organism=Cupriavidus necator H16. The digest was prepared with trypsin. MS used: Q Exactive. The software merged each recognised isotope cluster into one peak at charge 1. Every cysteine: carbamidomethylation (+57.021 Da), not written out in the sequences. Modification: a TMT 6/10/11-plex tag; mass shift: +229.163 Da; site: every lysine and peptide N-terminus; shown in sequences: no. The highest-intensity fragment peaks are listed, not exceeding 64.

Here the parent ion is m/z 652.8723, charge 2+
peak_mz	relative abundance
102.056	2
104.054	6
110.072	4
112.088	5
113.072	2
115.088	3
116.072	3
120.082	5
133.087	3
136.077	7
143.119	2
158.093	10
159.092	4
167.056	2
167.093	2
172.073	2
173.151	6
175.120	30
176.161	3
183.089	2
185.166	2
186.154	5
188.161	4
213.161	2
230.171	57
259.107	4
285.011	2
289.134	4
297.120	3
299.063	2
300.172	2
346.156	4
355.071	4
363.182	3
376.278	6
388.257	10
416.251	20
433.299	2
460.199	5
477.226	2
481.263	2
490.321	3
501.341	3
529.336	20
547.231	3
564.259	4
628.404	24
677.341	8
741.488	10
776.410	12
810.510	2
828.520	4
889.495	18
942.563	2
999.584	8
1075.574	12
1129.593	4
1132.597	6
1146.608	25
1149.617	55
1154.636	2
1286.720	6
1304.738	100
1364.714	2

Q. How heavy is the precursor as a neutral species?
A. 1303.730 Da, calculated as (m/z − 1.00728) × 2.

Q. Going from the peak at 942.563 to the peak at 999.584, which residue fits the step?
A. The step is 57.021; glycine (G) has residue mass 57.021 and matches it.

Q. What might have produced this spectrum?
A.
#1 WLVISNGMR - almost certain

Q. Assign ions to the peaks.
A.
104.054 → imm(M)
112.088 → imm(R-17)
158.093 → y1-17
159.092 → imm(W)
175.120 → y1
230.171 → intact tag
259.107 → SNG internal
289.134 → y2-17
346.156 → y3-17
363.182 → y3
388.257 → a1
416.251 → b1
460.199 → y4-17
477.226 → y4
501.341 → a2
529.336 → b2
547.231 → y5-17
564.259 → y5
628.404 → b3
677.341 → y6
741.488 → b4
776.410 → y7
810.510 → b5-18
828.520 → b5
889.495 → y8
942.563 → b6
999.584 → b7
1304.738 → prec

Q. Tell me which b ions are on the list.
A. b1, b2, b3, b4, b5, b6 and b7.

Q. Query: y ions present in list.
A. y1, y3, y4, y5, y6, y7 and y8.

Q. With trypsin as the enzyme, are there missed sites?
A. None were missed.